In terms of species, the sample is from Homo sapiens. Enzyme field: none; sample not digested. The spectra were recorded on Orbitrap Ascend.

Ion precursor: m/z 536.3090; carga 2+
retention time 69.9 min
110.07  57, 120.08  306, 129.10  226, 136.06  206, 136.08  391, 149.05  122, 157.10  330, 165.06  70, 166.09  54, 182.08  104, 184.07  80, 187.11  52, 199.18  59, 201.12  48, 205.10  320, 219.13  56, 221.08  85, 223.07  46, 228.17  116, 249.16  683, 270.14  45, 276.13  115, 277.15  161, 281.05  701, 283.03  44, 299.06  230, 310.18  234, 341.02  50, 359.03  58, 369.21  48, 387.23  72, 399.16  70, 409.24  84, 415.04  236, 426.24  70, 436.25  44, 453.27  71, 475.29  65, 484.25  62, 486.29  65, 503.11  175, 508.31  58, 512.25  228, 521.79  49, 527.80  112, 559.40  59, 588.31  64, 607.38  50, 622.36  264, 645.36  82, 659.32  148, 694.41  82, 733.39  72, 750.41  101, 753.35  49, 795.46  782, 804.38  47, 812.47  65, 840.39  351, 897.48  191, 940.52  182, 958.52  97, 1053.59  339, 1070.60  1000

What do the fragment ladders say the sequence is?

Neutral mass 1070.603 Da (precursor m/z 536.3090, 2+).

Start at 19.018 (water plus a proton) and follow the y series from the C-terminus:
y1 182.08: +163.06 = Y
y2 310.18: +128.10 = K
y3 409.24: +99.06 = V
y4 508.31: +99.07 = V
y5 607.38: +99.07 = V
y6 694.41: +87.03 = S
y7 795.46: +101.05 = T
y8 958.52: +163.06 = Y
Between the last y ion and the whole peptide (MH+): 113.09 = L/I

The match is the peptide LYTSVVVKY. Its calculated mass is 1070.601 Da. These steps cannot tell L from I.

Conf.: confident, 99%
Peak labels: imm(Y) = 136.08, y1 = 182.08, a2 = 249.16, b2 = 277.15, y2 = 310.18, TSVV internal = 387.23, y3 = 409.24, y4 = 508.31, parent-NH3(2+) = 527.80, y5 = 607.38, b6-H2O = 645.36, y6 = 694.41, y7 = 795.46, y8-H2O = 940.52, y8 = 958.52